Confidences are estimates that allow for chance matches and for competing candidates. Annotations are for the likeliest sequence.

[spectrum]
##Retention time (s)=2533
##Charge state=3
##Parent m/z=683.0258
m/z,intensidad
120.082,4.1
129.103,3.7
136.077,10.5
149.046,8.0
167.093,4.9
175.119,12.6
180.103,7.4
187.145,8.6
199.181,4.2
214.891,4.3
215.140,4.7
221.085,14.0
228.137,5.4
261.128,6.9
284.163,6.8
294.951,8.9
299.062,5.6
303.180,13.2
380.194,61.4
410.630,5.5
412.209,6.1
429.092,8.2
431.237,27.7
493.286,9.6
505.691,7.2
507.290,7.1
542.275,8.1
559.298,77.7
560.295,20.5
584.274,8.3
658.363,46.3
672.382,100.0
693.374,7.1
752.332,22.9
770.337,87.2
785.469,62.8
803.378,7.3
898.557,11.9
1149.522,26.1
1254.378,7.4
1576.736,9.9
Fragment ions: 175.119: y1 | 284.163: b3 | 303.180: y2 | 380.194: internal PPGQ | 431.237: y3 | 542.275: y4-NH3 | 559.298: y4 | 584.274: b7 | 672.382: y5 | 752.332: b9-H2O | 770.337: b9 | 785.469: y6 | 898.557: y7 | 1149.522: b13
Shortlist:
1) SPVN[Deamidated]GGAGEPPGQLLLQQQR: firm, 99%
Chemical formula: C87H143N27O30
Error: +3.0 ppm
Explained intensity: 68%
Protein: Tubulin polyglutamylase complex subunit 1 (TPGS1, Q6ZTW0)
Protein positions: 78-97
Protein's organism: Homo sapiens
Neutral mass: 2046.056 Da
Order not shown by the fragments: S1-V3, N4-A7, G8-E9, P10-Q13

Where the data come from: The sample comes from Homo sapiens. Proteins were digested with trypsin. Acquired with HCD fragmentation.